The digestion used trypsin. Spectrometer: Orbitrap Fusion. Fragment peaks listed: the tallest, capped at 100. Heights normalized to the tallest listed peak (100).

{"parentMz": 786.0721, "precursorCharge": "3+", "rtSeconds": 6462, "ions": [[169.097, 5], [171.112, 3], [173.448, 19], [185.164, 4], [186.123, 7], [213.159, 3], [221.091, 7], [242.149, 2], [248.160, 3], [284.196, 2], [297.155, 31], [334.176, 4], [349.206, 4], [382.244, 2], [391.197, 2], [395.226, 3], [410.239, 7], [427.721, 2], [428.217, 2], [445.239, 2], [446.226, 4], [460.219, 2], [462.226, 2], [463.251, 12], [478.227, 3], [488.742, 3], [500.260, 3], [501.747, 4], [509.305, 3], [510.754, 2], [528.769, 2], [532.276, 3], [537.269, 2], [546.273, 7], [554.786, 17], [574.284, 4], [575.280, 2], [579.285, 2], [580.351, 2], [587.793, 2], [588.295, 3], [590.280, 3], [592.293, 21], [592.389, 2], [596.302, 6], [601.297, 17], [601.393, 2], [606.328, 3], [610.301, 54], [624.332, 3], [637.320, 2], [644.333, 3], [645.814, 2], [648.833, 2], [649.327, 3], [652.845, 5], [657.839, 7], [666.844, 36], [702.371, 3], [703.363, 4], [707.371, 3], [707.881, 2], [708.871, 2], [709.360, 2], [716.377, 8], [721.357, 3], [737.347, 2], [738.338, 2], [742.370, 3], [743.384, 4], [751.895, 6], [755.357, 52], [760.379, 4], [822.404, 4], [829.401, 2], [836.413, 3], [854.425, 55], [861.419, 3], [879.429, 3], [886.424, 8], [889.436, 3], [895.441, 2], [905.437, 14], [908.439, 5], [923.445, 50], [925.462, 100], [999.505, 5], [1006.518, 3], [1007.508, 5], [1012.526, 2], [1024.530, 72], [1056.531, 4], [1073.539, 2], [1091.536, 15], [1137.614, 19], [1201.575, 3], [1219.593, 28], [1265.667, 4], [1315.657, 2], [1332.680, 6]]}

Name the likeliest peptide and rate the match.
- YGLGSKDTTPAQIVAVYENTTK: 0.99

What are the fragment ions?
248.160: y(2), 349.206: y(3), 463.251: y(4), 592.293: y(5), 755.357: y(6), 854.425: y(7), 427.721: y(7)++, 925.462: y(8), 1024.530: y(9), 1137.614: y(10), 1265.667: y(11), 221.091: b(2), 334.176: b(3), 391.197: b(4), 478.227: b(5), 606.328: b(6), 721.357: b(7), 822.404: b(8), 923.445: b(9), 462.226: b(9)++, 510.754: b(10)++, 1091.536: b(11), 546.273: b(11)++, 1219.593: b(12), 610.301: b(12)++, 1332.680: b(13), 666.844: b(13)++, 716.377: b(14)++, 751.895: b(15)++, 445.239: y(4)-H2O, 446.226: y(4)-NH3, 574.284: y(5)-H2O, 737.347: y(6)-H2O, 836.413: y(7)-H2O, 908.439: y(8)-NH3, 1006.518: y(9)-H2O, 1007.508: y(9)-NH3, 624.332: y(11)-H2O++, 708.871: y(13)-NH3++, 460.219: b(5)-H2O, 905.437: b(9)-H2O, 501.747: b(10)-H2O++, 537.269: b(11)-H2O++, 1201.575: b(12)-H2O, 601.297: b(12)-H2O++, 1315.657: b(13)-NH3, 657.839: b(13)-H2O++, 707.371: b(14)-H2O++, 743.384: b(15)-NH3++, 169.097: int(PA), 171.112: int(GL), 185.164: int(IV-CO), 213.159: int(IV), 242.149: int(QI), 284.196: int(IVA), 297.155: int(PAQ), 410.239: int(PAQI), 509.305: int(PAQIV)